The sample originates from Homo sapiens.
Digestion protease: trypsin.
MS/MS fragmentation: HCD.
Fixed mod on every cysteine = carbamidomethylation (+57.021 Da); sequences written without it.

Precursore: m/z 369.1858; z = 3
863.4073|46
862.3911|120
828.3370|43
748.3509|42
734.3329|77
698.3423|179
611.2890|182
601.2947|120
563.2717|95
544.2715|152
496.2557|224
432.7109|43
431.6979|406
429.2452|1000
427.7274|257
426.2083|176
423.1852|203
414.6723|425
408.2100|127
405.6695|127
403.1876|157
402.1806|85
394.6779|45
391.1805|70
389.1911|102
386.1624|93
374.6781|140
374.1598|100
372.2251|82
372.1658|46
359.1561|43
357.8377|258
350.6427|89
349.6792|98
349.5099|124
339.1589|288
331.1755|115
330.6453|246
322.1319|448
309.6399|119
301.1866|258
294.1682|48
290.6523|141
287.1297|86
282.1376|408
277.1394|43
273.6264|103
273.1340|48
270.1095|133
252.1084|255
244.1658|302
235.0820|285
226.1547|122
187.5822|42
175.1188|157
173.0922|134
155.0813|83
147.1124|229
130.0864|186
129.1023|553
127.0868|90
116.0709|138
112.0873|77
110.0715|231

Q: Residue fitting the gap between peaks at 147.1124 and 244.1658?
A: gap=97.0534; residue=proline (P); residue mass=97.0528

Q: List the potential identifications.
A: NHRPGN[+0.9840]GAGPK
Confidence: 99%

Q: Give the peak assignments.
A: 110.0715: immonium H | 112.0873: immonium R-NH3 | 127.0868: int(PG-CO) | 129.1023: y1-H2O | 130.0864: y1-NH3 | 147.1124: y1 | 155.0813: int(PG) | 226.1547: y2-H2O | 235.0820: b2-NH3 | 244.1658: y2 | 252.1084: b2 | 270.1095: int(PGN[+0.9840]) | 273.1340: b5-NH3^2+ | 294.1682: int(HR) | 301.1866: y3 | 330.6453: b6-NH3^2+ | 331.1755: y10^3+ | 339.1589: b6^2+ | 349.6792: y8^2+ | 359.1561: b7-NH3^2+ | 372.2251: y4 | 391.1805: b3-NH3 | 394.6779: b8-NH3^2+ | 403.1876: b8^2+ | 408.2100: b3 | 423.1852: b9-NH3^2+ | 426.2083: int(RPGN[+0.9840]) | 427.7274: y9^2+ | 429.2452: y5 | 431.6979: b9^2+ | 496.2557: y10^2+ | 544.2715: y6 | 601.2947: y7 | 698.3423: y8 | 734.3329: b7 | 862.3911: b9